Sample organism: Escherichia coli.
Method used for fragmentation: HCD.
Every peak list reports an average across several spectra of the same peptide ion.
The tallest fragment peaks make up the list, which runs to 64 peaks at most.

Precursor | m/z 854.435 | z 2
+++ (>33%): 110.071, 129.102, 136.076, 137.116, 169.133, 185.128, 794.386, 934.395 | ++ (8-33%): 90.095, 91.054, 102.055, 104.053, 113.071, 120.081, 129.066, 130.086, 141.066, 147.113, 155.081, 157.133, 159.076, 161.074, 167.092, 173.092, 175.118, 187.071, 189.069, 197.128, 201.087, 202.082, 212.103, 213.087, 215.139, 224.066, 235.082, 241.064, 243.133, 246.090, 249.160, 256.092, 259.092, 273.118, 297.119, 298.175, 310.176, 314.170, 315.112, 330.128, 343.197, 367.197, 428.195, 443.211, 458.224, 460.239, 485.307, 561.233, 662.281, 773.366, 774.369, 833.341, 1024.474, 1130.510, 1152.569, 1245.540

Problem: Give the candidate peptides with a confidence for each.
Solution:
1) IAEELKTEPGGCIGYK | 99%

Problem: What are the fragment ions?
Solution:
ion	m/z
y1-H2O	129.102
y8	794.386
immonium Y	136.076
b2	185.128
y1	147.113
b4	443.211
y3	367.197
b3	314.170
immonium E	102.055
y10	1024.474
a2	157.133
internal AEE	330.128
y1-NH3	130.086
internal PGGC	315.112
y2	310.176
internal PGG	212.103
y11	1152.569
internal PGGCI	428.195

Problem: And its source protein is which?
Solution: ATP-dependent RNA helicase HrpA (hrpA, P43329), residues 142 to 157.

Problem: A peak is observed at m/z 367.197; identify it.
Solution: m/z 367.197 = y3; the last 3 residues (GYK), charge 1+.

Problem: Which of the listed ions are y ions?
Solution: y1, y2, y3, y8, y10 and y11.

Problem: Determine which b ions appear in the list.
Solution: b2, b3 and b4.